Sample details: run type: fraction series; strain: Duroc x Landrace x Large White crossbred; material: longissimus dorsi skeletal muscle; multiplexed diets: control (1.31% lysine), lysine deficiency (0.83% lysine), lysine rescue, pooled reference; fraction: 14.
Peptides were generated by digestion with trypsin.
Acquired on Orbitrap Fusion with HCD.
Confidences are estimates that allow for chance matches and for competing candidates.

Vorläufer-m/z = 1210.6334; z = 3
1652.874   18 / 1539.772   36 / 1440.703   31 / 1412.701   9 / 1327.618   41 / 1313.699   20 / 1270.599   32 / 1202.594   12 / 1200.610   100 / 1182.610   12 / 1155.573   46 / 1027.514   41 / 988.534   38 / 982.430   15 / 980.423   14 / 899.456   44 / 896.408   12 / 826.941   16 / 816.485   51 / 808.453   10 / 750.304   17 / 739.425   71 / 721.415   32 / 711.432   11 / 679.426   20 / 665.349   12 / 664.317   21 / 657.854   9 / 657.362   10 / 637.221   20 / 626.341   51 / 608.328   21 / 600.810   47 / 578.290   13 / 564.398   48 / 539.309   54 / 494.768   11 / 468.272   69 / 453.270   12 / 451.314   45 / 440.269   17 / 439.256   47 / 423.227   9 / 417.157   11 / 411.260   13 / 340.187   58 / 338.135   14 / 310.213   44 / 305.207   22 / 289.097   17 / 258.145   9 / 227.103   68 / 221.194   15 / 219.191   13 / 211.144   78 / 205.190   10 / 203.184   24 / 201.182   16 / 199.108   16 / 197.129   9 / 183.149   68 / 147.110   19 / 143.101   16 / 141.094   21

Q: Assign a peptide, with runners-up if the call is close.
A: [iTRAQ8plex]-YASIC[Carbamidomethyl]QQN[Deamidated]GIVPIVEPEILPDGDHDLK[iTRAQ8plex]
Confidence: almost certain, 99%

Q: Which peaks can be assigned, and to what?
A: 1200.61 y(8), 211.14 PI internal, 739.43 b(4), 468.27 b(1), 183.15 PI-CO internal, 227.10 EP internal, 340.19 PEI internal, 539.31 b(2), 626.34 b(3), 816.49 y(4), 564.40 y(2), 439.26 PIVE internal, 600.81 y(8)^2, 1155.57 b(7), 451.31 y(1), 310.21 IVP internal, 899.46 b(5), 1327.62 b(9), 1027.51 b(6), 988.53 y(6), 1539.77 b(11), 721.42 b(4)-H2O, 1270.60 b(8), 1440.70 b(10), 608.33 b(3)-H2O, 637.22 PDGDHD internal, 1313.70 y(9), 679.43 y(3), 1652.87 y(12), 289.10 C[Carbamidomethyl]Q internal, 826.94 y(12)^2, 199.11 EP-CO internal, 453.27 PEIL internal, 665.35 PIVEPE internal, 1182.61 y(8)-H2O, 711.43 a(4), 494.77 y(6)^2, 197.13 VP internal, 1412.70 a(10)